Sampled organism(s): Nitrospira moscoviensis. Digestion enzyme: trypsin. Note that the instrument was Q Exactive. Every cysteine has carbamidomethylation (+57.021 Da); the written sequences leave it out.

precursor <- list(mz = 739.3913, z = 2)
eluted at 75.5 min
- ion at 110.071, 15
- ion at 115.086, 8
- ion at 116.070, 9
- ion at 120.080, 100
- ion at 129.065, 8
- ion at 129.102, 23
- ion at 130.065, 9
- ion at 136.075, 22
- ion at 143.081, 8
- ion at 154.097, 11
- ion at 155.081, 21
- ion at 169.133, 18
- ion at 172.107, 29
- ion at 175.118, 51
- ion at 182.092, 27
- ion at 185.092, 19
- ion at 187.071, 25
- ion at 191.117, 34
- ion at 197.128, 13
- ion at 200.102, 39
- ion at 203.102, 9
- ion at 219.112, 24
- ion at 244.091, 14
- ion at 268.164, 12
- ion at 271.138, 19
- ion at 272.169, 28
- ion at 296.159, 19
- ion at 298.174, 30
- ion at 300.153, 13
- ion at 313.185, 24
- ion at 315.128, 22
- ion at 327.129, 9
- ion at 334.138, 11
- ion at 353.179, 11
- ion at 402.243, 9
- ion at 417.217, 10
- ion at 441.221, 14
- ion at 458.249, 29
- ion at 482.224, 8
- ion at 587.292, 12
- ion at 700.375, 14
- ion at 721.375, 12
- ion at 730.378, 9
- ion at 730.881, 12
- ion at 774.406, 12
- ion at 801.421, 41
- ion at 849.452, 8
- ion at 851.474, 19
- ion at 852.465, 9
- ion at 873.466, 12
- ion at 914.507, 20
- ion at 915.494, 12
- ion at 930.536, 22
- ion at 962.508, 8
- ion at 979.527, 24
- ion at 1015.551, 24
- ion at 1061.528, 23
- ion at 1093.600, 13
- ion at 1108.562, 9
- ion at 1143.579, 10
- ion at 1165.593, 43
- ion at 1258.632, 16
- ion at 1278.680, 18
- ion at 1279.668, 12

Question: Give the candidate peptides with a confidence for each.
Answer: QAIGEQIPTAFFR (confidence 0.99)

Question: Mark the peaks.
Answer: 175.118 y1, 851.474 y7, 979.527 y8, 1108.562 y9, 1165.593 y10, 1278.680 y11, 200.102 b2, 313.185 b3, 962.508 y8-NH3, 182.092 b2-H2O, 296.159 b3-NH3, 353.179 b4-NH3, 482.224 b5-NH3, 172.107 a2, 730.378 parent-H2O^2, 730.881 parent-NH3^2, 300.153 int. IGE, 315.128 int. GEQ, 120.080 F immonium
Looks chimeric with: FADGATITIEPWR/2 at m/z 738.87, with 219.112 b2, 334.138 b3, 458.249 y3, 587.292 y4, 700.375 y5, 801.421 y6, 914.507 y7, 1015.551 y8, 1258.632 y11